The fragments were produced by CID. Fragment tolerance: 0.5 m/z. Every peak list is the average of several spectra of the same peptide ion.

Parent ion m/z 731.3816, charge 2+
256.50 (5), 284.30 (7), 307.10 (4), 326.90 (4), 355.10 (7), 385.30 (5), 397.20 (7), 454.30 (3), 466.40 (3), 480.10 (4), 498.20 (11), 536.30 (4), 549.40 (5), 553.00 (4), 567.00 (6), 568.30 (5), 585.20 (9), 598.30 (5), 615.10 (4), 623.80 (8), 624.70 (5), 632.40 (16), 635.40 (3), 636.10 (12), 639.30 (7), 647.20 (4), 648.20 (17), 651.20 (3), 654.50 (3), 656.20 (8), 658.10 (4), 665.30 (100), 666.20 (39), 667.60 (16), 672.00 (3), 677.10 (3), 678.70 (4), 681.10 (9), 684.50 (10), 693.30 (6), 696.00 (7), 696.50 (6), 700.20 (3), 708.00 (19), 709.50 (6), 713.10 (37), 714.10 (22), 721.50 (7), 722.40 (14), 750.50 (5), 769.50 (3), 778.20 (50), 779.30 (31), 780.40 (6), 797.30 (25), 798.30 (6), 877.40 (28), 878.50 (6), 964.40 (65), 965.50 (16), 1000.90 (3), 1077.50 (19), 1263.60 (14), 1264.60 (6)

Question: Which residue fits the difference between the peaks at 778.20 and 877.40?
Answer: Observed difference: 99.20. Matching residue: valine (V). Residue mass: 99.07.

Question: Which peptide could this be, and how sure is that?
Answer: TPWLSVLPFNC(+57.02)K, probability 0.99

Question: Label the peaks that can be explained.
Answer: y(2) at 307.10, y(5) at 665.30, y(6) at 778.20, y(7) at 877.40, y(8) at 964.40, y(9) at 1077.50, y(10) at 1263.60, y(10)(2+) at 632.40, y(11)(2+) at 681.10, b(4) at 498.20, b(5) at 585.20, b(6) at 684.50, b(7) at 797.30, y(5)-18 at 647.20, y(5)-17 at 648.20, b(4)-18 at 480.10, precursor-18(2+) at 722.40, y(5)+i at 666.20, y(6)+i at 779.30, b(7)+i at 798.30, y(7)+i at 878.50, y(8)+i at 965.50, y(10)+i at 1264.60

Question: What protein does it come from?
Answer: Large ribosomal subunit protein mL38 (mrpl35, O14341), residues 158 to 169.

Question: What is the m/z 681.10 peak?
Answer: m/z 681.10: y(11)(2+), the last 11 residues (PWLSVLPFNCK), charge 2+.